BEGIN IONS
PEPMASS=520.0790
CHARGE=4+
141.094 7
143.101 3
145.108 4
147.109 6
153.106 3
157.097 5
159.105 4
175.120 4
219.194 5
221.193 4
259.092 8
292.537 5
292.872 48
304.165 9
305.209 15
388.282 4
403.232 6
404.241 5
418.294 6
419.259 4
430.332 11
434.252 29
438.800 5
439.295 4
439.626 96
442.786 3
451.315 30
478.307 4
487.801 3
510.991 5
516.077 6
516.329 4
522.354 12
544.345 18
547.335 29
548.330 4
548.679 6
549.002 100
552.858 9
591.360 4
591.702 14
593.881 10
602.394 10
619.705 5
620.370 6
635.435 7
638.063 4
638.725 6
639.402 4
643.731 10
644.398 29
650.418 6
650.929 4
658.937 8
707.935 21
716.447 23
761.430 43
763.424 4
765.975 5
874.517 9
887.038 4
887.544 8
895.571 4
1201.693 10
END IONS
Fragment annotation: 292.872 (y4³⁺), 305.209 (cleaved tag), 434.252 (b1), 438.800 (y4²⁺), 439.626 (y8³⁺), 451.315 (y1), 487.801 (y5-NH3²⁺), 510.991 (y10³⁺), 544.345 (y6-NH3²⁺), 547.335 (b2), 548.679 (y11³⁺), 552.858 (y6²⁺), 593.881 (y7-NH3²⁺), 602.394 (y7²⁺), 650.418 (y8-NH3²⁺), 658.937 (y8²⁺), 707.935 (y9-NH3²⁺), 716.447 (y9²⁺), 761.430 (b4), 765.975 (y10²⁺), 874.517 (b5), 1201.693 (b8)
Peptide candidates:
  [iTRAQ8plex]-EIVDLVLDRIRK[iTRAQ8plex] (99%)
Elemental formula: C79[13C]14H165N25[15N]2O25 | Calculated monoisotopic mass: 2076.2880 Da | Matched intensity: 56% | Order not fixed by the main ion series: L7-D8, R9-R11

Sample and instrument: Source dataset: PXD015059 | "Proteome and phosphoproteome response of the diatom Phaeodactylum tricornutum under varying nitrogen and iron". Source species: Phaeodactylum tricornutum. Conditions of this sample: material: cells. Digestion enzyme: trypsin. Instrument for these spectra: LTQ Orbitrap Velos.